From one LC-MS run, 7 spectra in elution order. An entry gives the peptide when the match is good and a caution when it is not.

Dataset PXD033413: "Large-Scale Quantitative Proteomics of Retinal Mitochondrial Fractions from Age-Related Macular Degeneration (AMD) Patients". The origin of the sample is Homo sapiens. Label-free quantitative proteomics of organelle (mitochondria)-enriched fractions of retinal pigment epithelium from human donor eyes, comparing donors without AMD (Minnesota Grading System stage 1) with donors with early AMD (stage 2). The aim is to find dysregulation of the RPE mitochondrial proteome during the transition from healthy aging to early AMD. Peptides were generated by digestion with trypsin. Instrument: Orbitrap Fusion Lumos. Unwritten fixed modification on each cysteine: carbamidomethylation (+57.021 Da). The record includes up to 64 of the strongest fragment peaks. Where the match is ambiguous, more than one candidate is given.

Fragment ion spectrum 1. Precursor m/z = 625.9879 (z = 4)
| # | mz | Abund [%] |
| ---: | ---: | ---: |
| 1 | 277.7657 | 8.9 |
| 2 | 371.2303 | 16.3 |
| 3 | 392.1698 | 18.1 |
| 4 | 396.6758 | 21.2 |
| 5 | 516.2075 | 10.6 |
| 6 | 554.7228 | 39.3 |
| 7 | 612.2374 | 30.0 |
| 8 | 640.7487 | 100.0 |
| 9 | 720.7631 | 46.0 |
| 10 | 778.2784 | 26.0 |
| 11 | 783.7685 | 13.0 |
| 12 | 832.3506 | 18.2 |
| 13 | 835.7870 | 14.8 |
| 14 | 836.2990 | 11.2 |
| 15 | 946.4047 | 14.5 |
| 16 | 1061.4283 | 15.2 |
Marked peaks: y3 (392.1698) | y6 2+ (396.6758) | y9 2+ (554.7228) | y10 2+ (612.2374) | y11 2+ (640.7487) | y12 2+ (720.7631) | y13 2+ (778.2784) | b3 (371.2303) | b7 (832.3506) | b8 (946.4047) | b9 (1061.4283) | internal-DERD (516.2075)
Possible identities:
1) KLECN(deam)GENDCGDNSDERDCGR (70%)
2) KLECNGEN(deam)DCGDNSDERDCGR (20%)
Too few site-determining ions to place the modification firmly.
From protein: Complement component C6 (C6, P13671)

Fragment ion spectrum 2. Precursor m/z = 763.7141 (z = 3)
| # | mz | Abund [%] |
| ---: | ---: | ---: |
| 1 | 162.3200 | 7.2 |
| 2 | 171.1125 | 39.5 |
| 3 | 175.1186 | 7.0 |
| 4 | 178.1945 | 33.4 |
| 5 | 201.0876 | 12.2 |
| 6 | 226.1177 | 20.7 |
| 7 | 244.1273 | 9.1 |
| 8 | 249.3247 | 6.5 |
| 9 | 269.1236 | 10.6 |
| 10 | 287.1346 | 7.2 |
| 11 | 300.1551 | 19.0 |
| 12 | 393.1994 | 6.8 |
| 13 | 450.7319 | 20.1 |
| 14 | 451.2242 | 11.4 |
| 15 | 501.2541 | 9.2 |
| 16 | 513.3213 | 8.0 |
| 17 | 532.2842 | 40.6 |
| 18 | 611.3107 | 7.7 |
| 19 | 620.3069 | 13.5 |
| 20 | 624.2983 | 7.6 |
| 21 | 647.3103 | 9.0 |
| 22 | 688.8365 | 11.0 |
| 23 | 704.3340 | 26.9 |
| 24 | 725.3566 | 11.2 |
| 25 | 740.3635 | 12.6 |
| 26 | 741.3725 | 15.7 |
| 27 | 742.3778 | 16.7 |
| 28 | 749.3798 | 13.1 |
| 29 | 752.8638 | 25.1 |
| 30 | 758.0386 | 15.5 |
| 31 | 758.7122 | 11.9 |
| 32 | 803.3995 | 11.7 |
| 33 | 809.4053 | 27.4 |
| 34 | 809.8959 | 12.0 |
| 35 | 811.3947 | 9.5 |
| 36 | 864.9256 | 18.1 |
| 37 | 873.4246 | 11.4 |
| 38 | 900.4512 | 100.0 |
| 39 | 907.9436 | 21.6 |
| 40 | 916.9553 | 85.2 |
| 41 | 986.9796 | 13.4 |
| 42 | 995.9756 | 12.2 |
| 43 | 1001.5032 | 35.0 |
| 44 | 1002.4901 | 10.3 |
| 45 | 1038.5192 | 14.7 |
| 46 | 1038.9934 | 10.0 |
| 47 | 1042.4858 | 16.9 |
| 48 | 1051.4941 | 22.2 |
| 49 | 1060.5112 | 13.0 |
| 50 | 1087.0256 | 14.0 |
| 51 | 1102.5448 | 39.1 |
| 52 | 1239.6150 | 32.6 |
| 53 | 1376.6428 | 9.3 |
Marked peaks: y1 (175.1186) | y6 (532.2842) | y7 (647.3103) | y8 (704.3340) | y9 (803.3995) | y10 (900.4512) | y10 2+ (450.7319) | y11 (1001.5032) | y11 2+ (501.2541) | y12 (1102.5448) | y13 (1239.6150) | y13 2+ (620.3069) | y14 2+ (688.8365) | y16 2+ (752.8638) | y17 2+ (809.4053) | b2 (171.1125) | b3 (300.1551) | b18 2+ (907.9436) | y9-H2O 2+ (393.1994) | y18-H2O 2+ (864.9256) | y20-NH3 2+ (986.9796) | y21-NH3 2+ (1051.4941) | y22-NH3 2+ (1087.0256) | parent-NH3 3+ (758.0386) | internal-AE (201.0876)
Possible identities:
1) VAERSQ(deam)LGAHHTTPVGDGAAGTR (85%)
2) other (15%)
Matched intensity: 59% | From protein: Transmembrane protein 41B (TMEM41B, Q5BJD5) | Order not fixed by the main ion series: V1-A2, R4-Q6, G8-A9, A19-T22

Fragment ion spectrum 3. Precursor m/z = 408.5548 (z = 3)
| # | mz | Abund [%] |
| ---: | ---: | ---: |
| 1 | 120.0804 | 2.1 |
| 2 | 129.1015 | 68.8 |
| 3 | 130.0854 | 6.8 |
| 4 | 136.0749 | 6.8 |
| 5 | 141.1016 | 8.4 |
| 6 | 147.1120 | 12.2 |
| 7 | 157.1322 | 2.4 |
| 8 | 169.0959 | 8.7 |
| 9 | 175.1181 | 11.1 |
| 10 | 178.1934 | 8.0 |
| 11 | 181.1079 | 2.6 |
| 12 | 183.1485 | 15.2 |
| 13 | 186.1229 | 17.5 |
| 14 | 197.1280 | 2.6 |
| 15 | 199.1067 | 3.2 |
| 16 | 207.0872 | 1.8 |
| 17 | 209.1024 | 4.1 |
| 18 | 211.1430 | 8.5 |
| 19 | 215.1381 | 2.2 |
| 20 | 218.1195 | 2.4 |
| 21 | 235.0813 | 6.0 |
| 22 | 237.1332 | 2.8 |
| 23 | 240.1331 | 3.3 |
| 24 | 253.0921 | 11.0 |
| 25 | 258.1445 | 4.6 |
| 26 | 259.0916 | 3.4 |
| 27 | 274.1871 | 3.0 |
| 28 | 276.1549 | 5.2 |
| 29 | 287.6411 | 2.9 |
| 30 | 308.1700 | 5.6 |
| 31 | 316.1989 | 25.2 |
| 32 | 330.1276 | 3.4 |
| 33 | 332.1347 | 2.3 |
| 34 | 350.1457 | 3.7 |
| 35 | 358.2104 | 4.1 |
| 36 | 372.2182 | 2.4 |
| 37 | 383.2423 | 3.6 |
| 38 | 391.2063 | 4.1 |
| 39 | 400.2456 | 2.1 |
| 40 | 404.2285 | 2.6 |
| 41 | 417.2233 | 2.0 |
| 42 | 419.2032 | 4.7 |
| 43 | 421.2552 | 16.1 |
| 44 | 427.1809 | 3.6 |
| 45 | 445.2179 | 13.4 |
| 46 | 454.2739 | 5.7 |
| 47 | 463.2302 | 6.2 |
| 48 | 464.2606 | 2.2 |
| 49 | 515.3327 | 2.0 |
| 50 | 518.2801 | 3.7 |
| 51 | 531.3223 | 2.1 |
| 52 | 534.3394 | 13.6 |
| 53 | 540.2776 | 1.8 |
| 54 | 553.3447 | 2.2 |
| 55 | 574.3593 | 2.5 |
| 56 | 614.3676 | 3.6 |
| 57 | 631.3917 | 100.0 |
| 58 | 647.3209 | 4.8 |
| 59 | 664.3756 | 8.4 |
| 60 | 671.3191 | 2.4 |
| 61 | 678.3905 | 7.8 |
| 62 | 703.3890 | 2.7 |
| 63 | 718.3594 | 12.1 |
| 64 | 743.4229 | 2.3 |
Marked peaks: y1 (147.1120) | y3 (383.2423) | y4 (454.2739) | y5 (553.3447) | y6 (664.3756) | b2 (253.0921) | b3 (350.1457) | b4 (463.2302) | b6 (671.3191) | y1-H2O (129.1015) | y1-NH3 (130.0854) | y7-H2O (743.4229) | y7-H2O 2+ (372.2182) | b2-H2O (235.0813) | b3-H2O (332.1347) | b4-H2O (445.2179)
Possible identities:
1) DHPLPE(-h2o)VAHVK (90%)
Matched intensity: 30% | From protein: Cytochrome c oxidase subunit 4 isoform 1, mitochondrial (COX4I1, P13073) | Order not fixed by the main ion series: D1-H2, H9-V10

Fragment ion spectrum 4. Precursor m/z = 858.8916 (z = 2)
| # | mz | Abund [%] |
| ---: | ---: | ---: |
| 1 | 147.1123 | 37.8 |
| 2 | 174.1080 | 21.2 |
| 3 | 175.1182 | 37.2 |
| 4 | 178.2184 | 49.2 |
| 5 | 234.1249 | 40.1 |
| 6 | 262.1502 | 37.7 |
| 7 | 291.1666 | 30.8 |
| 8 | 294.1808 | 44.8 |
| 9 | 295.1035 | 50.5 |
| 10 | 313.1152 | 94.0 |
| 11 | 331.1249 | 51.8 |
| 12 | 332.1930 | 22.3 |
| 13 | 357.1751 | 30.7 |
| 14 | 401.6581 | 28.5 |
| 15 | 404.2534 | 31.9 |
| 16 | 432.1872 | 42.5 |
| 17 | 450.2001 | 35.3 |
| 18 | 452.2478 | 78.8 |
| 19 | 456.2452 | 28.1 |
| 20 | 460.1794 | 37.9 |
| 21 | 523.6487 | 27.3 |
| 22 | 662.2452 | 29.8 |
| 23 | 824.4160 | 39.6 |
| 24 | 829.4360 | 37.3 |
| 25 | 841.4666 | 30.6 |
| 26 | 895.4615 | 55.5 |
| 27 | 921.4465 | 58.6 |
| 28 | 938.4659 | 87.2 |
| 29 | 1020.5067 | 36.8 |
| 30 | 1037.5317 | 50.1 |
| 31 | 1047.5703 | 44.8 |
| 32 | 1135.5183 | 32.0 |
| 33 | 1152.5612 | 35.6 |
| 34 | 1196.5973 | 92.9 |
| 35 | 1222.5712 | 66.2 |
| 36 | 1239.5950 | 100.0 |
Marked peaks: y1 (147.1123) | y2 (294.1808) | y4 (452.2478) | y7 (824.4160) | y8 (938.4659) | y9 (1037.5317) | y10 (1152.5612) | y11 (1239.5950) | b3 (331.1249) | y8-NH3 (921.4465) | y9-NH3 (1020.5067) | y10-NH3 (1135.5183) | y11-NH3 (1222.5712) | b3-H2O (313.1152) | b4-H2O (460.1794) | b6-H2O (662.2452)
Possible identities:
1) ESNFSDVNTNR(cit)SAFK (95%)
Matched intensity: 53% | From protein: G-protein coupled receptor-associated protein LMBRD2 (LMBRD2, Q68DH5) | Order not fixed by the main ion series: E1-N3, T9-R11, S12-A13

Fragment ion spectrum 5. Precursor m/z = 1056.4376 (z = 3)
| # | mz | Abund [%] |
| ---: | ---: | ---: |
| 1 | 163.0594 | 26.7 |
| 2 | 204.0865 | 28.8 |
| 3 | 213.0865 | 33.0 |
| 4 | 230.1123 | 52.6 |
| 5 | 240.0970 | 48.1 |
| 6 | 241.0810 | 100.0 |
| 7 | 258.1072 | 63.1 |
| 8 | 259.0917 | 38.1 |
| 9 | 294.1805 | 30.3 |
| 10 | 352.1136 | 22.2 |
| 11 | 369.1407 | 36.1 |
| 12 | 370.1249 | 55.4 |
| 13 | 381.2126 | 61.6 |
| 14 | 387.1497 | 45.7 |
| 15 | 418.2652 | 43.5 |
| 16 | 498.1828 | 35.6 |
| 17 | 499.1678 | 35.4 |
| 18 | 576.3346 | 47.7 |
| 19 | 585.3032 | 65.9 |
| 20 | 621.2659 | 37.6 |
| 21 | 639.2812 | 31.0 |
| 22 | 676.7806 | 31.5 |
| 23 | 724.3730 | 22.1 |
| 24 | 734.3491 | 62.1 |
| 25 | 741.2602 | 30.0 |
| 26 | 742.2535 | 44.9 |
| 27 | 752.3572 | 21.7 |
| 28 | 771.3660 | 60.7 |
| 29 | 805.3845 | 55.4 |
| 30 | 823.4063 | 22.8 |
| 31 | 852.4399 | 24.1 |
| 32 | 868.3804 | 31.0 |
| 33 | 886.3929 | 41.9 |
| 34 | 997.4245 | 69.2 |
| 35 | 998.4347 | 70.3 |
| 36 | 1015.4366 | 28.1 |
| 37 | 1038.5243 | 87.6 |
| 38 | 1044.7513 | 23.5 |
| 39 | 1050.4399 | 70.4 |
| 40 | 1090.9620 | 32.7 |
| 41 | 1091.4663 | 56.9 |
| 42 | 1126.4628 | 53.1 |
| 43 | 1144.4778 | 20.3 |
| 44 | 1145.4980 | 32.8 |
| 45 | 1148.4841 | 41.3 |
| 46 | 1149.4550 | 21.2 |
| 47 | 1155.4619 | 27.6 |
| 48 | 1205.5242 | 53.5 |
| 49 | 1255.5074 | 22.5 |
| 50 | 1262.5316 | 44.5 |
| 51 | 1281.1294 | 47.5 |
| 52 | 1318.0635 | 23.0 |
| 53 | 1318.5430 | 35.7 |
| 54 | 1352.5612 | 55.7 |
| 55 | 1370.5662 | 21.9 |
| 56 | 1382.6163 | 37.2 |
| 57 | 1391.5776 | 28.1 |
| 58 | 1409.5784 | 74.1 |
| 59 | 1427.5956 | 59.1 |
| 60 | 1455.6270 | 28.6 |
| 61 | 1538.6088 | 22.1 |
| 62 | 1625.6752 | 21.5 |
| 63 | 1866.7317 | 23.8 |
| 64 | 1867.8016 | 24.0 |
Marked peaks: none made
Possible identities: not identified

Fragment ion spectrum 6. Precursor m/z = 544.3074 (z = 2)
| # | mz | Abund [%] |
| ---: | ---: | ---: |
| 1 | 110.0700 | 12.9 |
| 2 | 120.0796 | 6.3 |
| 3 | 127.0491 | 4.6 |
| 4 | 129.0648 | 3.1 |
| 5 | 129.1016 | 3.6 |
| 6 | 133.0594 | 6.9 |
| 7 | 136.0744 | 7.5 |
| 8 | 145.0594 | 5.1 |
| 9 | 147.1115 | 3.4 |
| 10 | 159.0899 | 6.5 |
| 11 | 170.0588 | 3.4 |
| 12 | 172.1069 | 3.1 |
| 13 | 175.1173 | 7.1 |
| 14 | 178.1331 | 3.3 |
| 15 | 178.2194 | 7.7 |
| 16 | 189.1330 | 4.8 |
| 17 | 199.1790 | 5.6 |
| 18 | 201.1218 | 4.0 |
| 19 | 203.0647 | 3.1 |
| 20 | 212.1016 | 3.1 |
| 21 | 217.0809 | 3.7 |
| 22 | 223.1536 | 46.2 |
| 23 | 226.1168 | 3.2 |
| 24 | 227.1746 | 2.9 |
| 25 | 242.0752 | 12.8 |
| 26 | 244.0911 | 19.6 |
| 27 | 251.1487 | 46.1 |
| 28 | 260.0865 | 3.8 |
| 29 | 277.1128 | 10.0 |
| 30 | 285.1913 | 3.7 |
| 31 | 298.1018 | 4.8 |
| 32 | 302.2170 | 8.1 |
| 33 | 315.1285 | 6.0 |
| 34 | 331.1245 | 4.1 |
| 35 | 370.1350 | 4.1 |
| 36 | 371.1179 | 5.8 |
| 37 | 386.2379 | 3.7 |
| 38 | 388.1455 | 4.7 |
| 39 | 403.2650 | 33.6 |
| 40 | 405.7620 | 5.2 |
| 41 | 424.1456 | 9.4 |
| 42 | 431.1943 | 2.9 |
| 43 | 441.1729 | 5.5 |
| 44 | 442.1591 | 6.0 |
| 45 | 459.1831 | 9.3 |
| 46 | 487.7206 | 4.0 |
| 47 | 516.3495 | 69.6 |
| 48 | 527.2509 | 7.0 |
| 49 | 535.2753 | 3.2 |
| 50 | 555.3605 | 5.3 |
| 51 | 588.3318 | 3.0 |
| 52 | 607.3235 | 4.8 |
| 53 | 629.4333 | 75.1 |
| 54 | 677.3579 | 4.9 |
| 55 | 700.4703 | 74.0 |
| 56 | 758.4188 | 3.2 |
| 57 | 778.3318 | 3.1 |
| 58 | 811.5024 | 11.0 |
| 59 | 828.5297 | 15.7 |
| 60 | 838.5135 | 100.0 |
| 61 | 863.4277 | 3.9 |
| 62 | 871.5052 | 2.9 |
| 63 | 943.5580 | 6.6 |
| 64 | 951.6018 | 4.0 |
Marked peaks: y1 (189.1330) | y2 (302.2170) | y3 (403.2650) | y4 (516.3495) | y5 (629.4333) | y6 (700.4703) | y7 (828.5297) | y8 (943.5580) | b2 (145.0594) | b3 (260.0865) | b4 (388.1455) | b5 (459.1831) | y1-NH3 (172.1069) | y2-NH3 (285.1913) | y3-NH3 (386.2379) | y7-NH3 (811.5024) | y7-H2O 2+ (405.7620) | b2-H2O (127.0491) | b3-H2O (242.0752) | b4-H2O (370.1350) | b4-NH3 (371.1179) | b5-H2O (441.1729) | b5-NH3 (442.1591) | internal-II-CO (199.1790) | internal-SD (203.0647) | internal-II (227.1746) | internal-DQ (244.0911) | internal-DQA (315.1285) | internal-SDQ (331.1245)
Possible identities:
1) GSDQAIITLR(me) (90%)
Matched intensity: 54% | From protein: Basigin (BSG, P35613) | Order not fixed by the main ion series: G1-S2

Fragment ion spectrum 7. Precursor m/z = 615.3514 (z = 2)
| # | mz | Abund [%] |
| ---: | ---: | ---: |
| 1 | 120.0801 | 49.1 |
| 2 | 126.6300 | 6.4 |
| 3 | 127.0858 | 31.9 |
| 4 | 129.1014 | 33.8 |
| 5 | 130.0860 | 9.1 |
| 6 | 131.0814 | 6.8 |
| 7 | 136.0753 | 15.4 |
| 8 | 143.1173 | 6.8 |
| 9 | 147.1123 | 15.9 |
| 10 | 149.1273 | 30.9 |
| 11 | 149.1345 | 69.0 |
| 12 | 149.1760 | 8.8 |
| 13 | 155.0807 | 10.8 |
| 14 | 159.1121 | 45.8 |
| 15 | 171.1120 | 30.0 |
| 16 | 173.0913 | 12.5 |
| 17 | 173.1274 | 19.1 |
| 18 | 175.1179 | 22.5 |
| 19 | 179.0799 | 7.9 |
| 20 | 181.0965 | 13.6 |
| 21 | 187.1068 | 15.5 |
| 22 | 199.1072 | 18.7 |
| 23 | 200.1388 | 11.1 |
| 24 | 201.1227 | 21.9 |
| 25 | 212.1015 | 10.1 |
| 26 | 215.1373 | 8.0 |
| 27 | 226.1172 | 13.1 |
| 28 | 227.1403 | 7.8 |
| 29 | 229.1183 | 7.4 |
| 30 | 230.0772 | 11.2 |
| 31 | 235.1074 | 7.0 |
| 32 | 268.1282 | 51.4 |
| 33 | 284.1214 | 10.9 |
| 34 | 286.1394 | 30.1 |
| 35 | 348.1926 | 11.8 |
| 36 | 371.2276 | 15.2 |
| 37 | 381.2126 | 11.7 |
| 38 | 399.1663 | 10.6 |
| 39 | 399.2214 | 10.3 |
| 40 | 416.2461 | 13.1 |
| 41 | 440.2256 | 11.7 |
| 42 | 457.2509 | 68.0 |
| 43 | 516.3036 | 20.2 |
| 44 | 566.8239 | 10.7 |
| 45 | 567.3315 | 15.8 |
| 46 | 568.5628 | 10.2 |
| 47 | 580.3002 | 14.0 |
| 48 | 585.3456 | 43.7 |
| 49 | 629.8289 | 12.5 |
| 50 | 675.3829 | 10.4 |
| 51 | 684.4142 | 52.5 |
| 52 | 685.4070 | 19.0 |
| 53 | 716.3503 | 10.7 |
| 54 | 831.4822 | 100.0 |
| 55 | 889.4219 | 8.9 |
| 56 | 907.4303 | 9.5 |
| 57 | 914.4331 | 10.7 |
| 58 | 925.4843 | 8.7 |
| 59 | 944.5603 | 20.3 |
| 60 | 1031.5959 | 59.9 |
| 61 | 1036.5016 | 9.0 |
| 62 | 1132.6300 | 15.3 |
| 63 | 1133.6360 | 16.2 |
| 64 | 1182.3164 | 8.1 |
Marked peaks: y1 (175.1179) | y4 (457.2509) | y5 (585.3456) | y6 (684.4142) | y7 (831.4822) | y7 2+ (416.2461) | y8 (944.5603) | y9 (1031.5959) | y9 2+ (516.3036) | y10 2+ (566.8239) | b2 (199.1072) | b3 (286.1394) | b4 (399.2214) | y4-NH3 (440.2256) | b2-H2O (181.0965) | b3-H2O (268.1282) | b4-H2O (381.2126) | a2 (171.1120) | a4 (371.2276) | internal-SI-CO (173.1274) | internal-SI (201.1227) | internal-PQ (226.1172) | internal-SIF (348.1926) | immonium F (120.0801)
Possible identities:
1) PTSIFVKPQGR (99%)
Matched intensity: 55% | From protein: Trafficking protein particle complex subunit 11 (TRAPPC11, Q7Z392) | Peptide ends: one end was not made by the enzyme | Order not fixed by the main ion series: P8-G10